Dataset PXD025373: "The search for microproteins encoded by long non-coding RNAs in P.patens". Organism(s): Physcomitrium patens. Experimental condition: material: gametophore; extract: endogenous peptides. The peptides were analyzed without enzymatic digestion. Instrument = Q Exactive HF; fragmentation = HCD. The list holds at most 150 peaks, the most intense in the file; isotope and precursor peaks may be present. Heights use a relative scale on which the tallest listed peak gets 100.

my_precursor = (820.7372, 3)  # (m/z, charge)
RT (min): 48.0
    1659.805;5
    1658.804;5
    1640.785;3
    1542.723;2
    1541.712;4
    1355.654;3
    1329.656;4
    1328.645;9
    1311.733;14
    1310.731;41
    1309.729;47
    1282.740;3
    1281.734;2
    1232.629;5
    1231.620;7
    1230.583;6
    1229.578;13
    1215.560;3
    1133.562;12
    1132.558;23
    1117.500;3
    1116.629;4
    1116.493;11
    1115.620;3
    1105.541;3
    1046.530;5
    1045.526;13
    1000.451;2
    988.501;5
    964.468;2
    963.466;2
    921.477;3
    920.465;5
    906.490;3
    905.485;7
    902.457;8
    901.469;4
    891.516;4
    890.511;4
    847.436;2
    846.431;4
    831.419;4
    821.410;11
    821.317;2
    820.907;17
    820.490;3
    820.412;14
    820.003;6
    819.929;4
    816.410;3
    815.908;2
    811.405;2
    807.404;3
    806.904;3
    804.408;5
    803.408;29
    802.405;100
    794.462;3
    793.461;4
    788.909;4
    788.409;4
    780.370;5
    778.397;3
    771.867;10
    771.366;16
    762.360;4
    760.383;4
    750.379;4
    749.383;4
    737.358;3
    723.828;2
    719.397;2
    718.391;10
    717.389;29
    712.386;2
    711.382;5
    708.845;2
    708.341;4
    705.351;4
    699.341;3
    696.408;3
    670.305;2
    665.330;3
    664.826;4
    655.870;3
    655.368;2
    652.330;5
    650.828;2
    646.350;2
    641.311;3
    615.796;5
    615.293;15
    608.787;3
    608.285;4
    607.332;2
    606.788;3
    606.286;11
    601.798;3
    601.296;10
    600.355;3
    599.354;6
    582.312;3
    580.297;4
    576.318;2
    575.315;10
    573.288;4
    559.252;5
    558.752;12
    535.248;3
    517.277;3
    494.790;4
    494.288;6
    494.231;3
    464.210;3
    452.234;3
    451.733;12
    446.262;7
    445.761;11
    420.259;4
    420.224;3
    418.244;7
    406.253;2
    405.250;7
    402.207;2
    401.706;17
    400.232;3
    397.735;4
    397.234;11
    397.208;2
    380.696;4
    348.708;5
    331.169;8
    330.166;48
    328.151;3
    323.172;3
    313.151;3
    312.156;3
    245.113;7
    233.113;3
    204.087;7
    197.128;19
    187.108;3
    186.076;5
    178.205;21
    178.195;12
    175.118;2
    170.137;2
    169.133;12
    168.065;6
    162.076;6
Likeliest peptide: (+42.01)-SKGYHSLGDEIVSGSVPVAASSDR
Certainty: very high, 99%
Modified residues: acetylation on the N-terminus | Elemental formula: C104H166N30O39 | Monoisotopic mass: 2459.1928 Da | Precursor mass error: -1.2 ppm | Explained intensity: 36% | Bonds covered: 14 of 23 | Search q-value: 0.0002
Peak assignments: y1 at 175.118, y8²⁺ at 401.706, y8²⁺ M+1 at 402.207, y4 at 464.210, b9²⁺ at 494.231, y5 at 535.248, b10²⁺ at 558.752, b10²⁺ M+1 at 559.252, y6 at 606.286, b5 at 615.293, b12²⁺ at 664.826, b12²⁺ M+1 at 665.330, b13-H2O²⁺ at 699.341, y7 at 705.351, b13²⁺ at 708.341, b13²⁺ M+1 at 708.845, b15-H2O²⁺ at 771.366, b15-H2O²⁺ M+1 at 771.867, b15²⁺ at 780.370, y8 at 802.405, y8 M+1 at 803.408, y8 M+2 at 804.408, y9 at 901.469, y10 at 988.501, y11 at 1045.526, y11 M+1 at 1046.530, b10 at 1116.493, b10 M+1 at 1117.500, y12 at 1132.558, y12 M+1 at 1133.562, b11 at 1229.578, b11 M+1 at 1230.583, y13 at 1231.620, y13 M+1 at 1232.629, b12 at 1328.645, b12 M+1 at 1329.656, b15-H2O at 1541.712, b15-H2O M+1 at 1542.723, b16-H2O at 1640.785, b16 at 1658.804, b16 M+1 at 1659.805